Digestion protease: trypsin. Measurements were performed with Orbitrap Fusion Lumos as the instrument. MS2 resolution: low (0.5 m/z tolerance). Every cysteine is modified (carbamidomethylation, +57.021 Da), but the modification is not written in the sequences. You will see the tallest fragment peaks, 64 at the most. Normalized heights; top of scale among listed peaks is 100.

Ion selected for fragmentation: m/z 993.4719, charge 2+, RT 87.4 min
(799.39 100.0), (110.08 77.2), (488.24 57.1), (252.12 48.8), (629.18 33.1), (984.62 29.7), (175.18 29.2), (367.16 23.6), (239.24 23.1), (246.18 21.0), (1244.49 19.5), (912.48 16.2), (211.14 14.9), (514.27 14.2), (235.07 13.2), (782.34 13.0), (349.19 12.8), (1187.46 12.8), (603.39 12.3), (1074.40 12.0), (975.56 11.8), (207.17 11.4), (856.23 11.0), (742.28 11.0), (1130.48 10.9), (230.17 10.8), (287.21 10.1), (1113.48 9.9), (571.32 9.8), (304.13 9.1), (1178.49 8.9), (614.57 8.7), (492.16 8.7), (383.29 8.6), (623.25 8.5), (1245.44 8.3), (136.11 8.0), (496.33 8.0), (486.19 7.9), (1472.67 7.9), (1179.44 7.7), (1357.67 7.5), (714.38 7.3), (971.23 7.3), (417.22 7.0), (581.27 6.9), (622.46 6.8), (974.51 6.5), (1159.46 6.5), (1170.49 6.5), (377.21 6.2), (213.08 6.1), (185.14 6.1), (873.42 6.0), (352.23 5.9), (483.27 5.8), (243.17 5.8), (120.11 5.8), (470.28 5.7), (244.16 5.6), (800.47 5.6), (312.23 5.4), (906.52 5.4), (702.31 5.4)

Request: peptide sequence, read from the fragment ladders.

For precursor m/z 993.4719 and charge 2+: neutral mass 1984.929 Da.

y series, read from the C-terminus, starting from water plus a proton (19.018):
y1 175.18: +156.16 = R
y2 304.13: +128.95 = E
y3 417.22: +113.09 = L/I
y4 488.24: +71.02 = A
y5 603.39: +115.15 = D
y6 702.31: +98.92 = V
y7 799.39: +97.08 = P
y8 912.48: +113.09 = L/I
y(n) 1130.48: +218.00 = a gap that could be A + F, or A + M(+15.99), or M + S
y(n) 1244.49: +114.01 = N
y(n) 1357.67: +113.18 = L/I
y(n) 1472.67: +115.00 = D
Beyond the last y ion, up to the whole peptide (MH+): 513.27 = a gap of unknown composition

b series, N-terminal end first, starting from the mass of a proton (1.007):
b2 252.12: +251.11 = a gap that could be H + N
b3 367.16: +115.04 = D
b4 514.27: +147.11 = F
b5 629.18: +114.91 = D
b6 742.28: +113.10 = L/I
b7 856.23: +113.95 = N
b(n) 1074.40: +218.17 = a gap that could be A + F, or A + M(+15.99), or M + S
b(n) 1187.46: +113.06 = L/I

So far the sequence reads [gap 251.11]DFDLN[gap 218.17]LPVDALER, with masses in place of the unread parts. I and L are not distinguished.

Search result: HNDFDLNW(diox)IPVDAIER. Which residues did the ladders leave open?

251.11 Da is HN, whose residues add up to 251.102.
218.17 Da is W(diox), whose residues add up to 218.069.
Whole peptide: calculated 1984.928 Da, measured 1984.929.

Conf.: fairly confident
Matched peaks: {"immonium F": 120.11, "y1": 175.18, "b2-NH3": 235.07, "b2": 252.12, "y2": 304.13, "b3-H2O": 349.19, "b3": 367.16, "y3": 417.22, "y4-H2O": 470.28, "a4": 486.19, "y4": 488.24, "b4": 514.27, "y5": 603.39, "y10^2": 623.25, "b5": 629.18, "y6": 702.31, "a6": 714.38, "b6": 742.28, "y7-NH3": 782.34, "y7": 799.39, "y7 M+1": 800.47, "b7": 856.23, "b15^2": 906.52, "y8": 912.48, "precursor-H2O^2": 984.62, "b8": 1074.40, "y9-NH3": 1113.48, "y9": 1130.48, "a9": 1159.46, "b9-NH3": 1170.49, "b9": 1187.46, "y10": 1244.49, "y10 M+1": 1245.44, "y11": 1357.67, "y12": 1472.67}